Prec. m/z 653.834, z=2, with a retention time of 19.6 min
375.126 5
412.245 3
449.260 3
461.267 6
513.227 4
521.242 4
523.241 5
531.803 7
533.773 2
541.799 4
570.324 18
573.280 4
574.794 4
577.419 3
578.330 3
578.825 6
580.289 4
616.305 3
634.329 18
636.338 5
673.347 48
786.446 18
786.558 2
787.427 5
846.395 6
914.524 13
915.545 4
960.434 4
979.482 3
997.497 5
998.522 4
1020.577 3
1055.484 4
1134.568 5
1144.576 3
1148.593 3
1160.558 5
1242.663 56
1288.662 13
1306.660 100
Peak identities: 461.27: y4 | 673.35: y6 | 786.45: y7 | 914.52: y8 | 1148.59: y10 | 574.79: y10++ | 521.24: b5 | 634.33: b6 | 846.40: b8 | 960.43: b9 | 1160.56: b11 | 449.26: y8-NH3++ | 375.13: b4-H2O | 570.32: b6-CH4SO | 616.31: b6-H2O | 1306.66: prec
Call: SASM[+15.9949]KLPDNTVK
P(correct): 0.99
Formula: C54H95N15O20S; Calculated monoisotopic mass: 1305.6599 Da; From protein: Ladinin-1 (LAD1, O00515); Protein positions: 392-403; Precursor neutral mass: 1305.653 Da; Stretches of unproven order: S1-A2, S3-M4, P7-D8, T10-V11

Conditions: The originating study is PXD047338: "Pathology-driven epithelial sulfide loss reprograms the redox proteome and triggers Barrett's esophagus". Species: Homo sapiens. Sample details: material: esophageal biopsy. Cleaved with trypsin. Note that the instrument was timsTOF Pro 2.